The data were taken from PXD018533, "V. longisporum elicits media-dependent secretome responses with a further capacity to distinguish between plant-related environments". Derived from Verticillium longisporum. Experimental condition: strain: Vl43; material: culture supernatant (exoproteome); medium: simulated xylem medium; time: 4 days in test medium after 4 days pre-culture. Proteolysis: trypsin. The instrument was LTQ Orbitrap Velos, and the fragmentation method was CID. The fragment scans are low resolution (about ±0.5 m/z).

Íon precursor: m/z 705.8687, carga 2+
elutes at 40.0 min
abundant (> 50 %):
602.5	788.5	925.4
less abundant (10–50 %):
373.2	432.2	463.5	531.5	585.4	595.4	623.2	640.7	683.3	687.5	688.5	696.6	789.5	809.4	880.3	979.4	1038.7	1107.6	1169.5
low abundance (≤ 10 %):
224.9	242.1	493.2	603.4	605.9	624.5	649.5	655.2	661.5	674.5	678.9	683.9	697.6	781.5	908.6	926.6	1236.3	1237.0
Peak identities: y7 925.4; y6 788.5; y5 602.5; y9²⁺ 585.4; y8 1038.7; y9 1169.5; precursor-H2O²⁺ 696.6; b6 809.4; b8 979.4; b5 623.2; b3 373.2; y3 432.2; y7²⁺ 463.5; y4 531.5; y6 isotope 789.5; b7 880.3; b9 1107.6; a6 781.5; b2 242.1; y10²⁺ 649.5; y5 isotope 603.4; b2-NH3 224.9; y7-NH3 908.6
Matches:
1. IQMLHWAVQER | 99%
Modifications: none | Formula: C63H99N19O16S | Calculated monoisotopic mass: 1409.7238 Da | Precursor error: -0.7 ppm | Observed mass: 1409.723 Da | Residues whose order the peaks leave open: E10-R11